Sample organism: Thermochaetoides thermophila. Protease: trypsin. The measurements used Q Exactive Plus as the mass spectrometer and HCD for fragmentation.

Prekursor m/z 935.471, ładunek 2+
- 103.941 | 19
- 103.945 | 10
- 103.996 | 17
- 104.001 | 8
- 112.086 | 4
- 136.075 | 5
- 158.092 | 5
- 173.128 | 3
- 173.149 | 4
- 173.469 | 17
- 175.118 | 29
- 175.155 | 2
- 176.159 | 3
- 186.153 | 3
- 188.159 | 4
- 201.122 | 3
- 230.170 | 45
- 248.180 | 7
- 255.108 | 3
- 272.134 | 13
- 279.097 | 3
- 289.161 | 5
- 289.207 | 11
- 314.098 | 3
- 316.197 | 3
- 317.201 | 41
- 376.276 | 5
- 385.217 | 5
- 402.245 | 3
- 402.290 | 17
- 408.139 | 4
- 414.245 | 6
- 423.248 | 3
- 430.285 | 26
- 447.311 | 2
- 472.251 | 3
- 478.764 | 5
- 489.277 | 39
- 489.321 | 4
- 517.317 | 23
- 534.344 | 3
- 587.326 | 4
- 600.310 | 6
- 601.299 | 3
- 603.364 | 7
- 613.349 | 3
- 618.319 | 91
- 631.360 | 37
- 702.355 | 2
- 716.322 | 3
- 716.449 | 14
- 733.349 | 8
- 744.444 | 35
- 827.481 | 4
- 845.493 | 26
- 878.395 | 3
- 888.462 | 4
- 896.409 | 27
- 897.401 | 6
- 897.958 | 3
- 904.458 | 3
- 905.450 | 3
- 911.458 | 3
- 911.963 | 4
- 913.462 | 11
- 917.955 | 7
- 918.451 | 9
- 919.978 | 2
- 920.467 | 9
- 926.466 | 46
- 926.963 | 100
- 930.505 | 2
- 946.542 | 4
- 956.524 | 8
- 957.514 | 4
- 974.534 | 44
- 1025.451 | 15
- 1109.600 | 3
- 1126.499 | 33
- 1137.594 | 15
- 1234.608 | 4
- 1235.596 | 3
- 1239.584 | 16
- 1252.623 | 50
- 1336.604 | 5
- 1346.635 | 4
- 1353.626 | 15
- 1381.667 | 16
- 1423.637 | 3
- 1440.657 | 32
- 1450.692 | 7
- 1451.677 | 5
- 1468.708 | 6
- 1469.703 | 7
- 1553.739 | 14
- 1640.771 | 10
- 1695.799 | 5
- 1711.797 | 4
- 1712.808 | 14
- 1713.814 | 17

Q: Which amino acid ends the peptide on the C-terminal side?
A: Arginine, symbol R.

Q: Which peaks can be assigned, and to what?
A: 175.118 = y(1) +R; 289.161 = y(2) +N; 402.245 = y(3) +L; 489.277 = y(4) +S; 618.319 = y(5) +E; 733.349 = y(6) +D; 896.409 = y(7) +Y; 1025.451 = y(8) +E; 1126.499 = y(9) +T; 1239.584 = y(10) +L; 1353.626 = y(11) +N; 1440.657 = y(12) +S; 1553.739 = y(13) +L; 317.201 = b(1) +(+229.16)-S; 430.285 = b(2) +L; 517.317 = b(3) +S; 631.360 = b(4) +N; 744.444 = b(5) +L; 845.493 = b(6) +T; 974.534 = b(7) +E; 1137.594 = b(8) +Y; 1252.623 = b(9) +D; 1381.667 = b(10) +E; 1468.708 = b(11) +S; 158.092 = y(1)-NH3; 272.134 = y(2)-NH3; 385.217 = y(3)-NH3; 472.251 = y(4)-NH3; 600.310 = y(5)-H2O; 601.299 = y(5)-NH3; 716.322 = y(6)-NH3; 878.395 = y(7)-H2O; 1336.604 = y(11)-NH3; 1423.637 = y(12)-NH3; 613.349 = b(4)-H2O; 827.481 = b(6)-H2O; 956.524 = b(7)-H2O; 957.514 = b(7)-NH3; 1234.608 = b(9)-H2O; 1235.596 = b(9)-NH3; 1450.692 = b(11)-H2O; 1451.677 = b(11)-NH3; 289.207 = a(1); 402.290 = a(2); 489.321 = a(3); 603.364 = a(4); 716.449 = a(5); 946.542 = a(7); 1109.600 = a(8); 926.466 = precursor-H2O++; 926.963 = precursor-NH3++; 173.128 = LS-CO internal; 201.122 = LS internal; 279.097 = YD internal; 408.139 = EYD internal; 112.086 = imm. R-NH3; 136.075 = imm. Y; 230.170 = tag ion; 1469.703 = b(11) M+1

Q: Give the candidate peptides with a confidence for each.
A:
1) (+229.16)-SLSNLTEYDESLNR (firm, 99%)